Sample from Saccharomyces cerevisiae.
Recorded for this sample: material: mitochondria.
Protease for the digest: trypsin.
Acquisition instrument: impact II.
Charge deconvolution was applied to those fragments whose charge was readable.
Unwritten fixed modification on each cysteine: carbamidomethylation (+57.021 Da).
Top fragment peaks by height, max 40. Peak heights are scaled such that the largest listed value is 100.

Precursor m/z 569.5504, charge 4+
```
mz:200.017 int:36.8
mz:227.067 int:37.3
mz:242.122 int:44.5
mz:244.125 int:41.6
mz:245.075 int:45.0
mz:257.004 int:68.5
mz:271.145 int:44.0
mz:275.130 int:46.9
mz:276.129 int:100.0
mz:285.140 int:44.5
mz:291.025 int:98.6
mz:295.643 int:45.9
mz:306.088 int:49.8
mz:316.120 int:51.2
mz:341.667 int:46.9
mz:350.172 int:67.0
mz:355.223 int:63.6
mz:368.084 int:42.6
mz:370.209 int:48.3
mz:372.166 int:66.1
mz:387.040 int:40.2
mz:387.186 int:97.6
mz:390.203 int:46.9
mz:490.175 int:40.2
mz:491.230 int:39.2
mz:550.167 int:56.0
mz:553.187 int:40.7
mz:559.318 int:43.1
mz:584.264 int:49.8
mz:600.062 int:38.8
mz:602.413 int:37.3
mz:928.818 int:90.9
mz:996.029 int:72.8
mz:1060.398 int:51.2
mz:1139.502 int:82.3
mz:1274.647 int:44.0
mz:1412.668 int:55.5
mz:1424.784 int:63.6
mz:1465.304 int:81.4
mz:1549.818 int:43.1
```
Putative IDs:
1) AQAVFIELEALEYLAMAHQK [uncertain, 60%]
Precursor neutral mass: 2274.172 Da
Explained peaks: {"b3": 271.145, "b4": 370.209, "y11": 1274.647}